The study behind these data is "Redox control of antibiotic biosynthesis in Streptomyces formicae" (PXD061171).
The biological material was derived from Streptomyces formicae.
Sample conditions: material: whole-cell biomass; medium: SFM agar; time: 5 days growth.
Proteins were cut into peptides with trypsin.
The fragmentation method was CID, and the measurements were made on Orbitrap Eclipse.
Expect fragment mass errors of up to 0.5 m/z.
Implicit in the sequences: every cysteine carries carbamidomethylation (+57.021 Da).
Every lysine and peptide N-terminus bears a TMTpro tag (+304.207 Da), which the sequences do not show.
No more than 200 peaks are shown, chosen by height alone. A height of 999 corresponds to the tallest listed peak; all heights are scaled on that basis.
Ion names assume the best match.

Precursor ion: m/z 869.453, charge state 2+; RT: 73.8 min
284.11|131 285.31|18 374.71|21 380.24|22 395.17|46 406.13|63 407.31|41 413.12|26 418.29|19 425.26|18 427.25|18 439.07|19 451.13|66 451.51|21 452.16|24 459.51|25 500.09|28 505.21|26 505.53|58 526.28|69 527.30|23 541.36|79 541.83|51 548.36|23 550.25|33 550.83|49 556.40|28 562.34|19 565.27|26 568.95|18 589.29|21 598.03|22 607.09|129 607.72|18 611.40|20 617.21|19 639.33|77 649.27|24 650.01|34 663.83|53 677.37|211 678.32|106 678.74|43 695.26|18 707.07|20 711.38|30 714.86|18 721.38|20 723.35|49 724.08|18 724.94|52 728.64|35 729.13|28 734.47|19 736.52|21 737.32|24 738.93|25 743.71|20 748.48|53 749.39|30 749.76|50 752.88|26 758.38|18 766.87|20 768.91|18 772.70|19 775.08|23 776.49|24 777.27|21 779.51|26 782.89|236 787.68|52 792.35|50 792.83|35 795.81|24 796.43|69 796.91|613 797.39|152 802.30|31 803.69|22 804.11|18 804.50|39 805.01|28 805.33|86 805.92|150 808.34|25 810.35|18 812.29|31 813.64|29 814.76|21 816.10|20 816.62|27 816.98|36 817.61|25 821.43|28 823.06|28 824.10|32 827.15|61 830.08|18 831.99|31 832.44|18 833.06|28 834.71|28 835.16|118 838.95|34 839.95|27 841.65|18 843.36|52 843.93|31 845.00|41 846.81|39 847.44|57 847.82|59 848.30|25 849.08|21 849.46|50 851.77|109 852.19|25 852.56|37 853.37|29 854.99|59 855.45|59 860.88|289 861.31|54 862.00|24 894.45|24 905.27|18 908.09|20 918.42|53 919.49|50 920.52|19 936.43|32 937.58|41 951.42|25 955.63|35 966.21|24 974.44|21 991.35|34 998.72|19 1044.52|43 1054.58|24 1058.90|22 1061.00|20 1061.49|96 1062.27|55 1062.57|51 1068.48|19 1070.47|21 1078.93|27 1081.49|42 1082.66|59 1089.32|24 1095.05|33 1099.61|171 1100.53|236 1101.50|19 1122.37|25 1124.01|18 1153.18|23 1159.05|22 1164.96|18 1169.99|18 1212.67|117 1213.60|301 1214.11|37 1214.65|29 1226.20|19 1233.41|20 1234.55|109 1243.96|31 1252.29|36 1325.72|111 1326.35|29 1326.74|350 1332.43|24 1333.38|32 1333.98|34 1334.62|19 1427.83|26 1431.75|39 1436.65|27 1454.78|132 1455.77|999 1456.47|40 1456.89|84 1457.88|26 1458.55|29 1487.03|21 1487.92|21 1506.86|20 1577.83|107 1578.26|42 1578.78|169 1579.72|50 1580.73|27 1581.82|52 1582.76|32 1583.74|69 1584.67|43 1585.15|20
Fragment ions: y2 +HQ 284.11, y3 +E 413.12, y4 +L 526.28, y5 +I 639.33, y9 1061.49, b4 677.37, b5 +A 748.48, b6 +T 849.46, b7 +S 936.43, b8 +Y 1099.61, b9 +I 1212.67, b10 +L 1325.72, b11 +E 1454.78, b12^2 +H 796.91, y3-18 395.17, y9-17 1044.52, y4 M+1 527.30, b4 M+1 678.32, b5 M+1 749.39
Best hit: TVGDATSYILEHQ (confidence 99%)
Molecular formula: C70[13C]7H121N17[15N]2O26; Theoretical neutral mass: 1736.8906 Da; Species: Streptomyces formicae; Measured neutral mass: 1736.891 Da; Specificity: one end was not made by the enzyme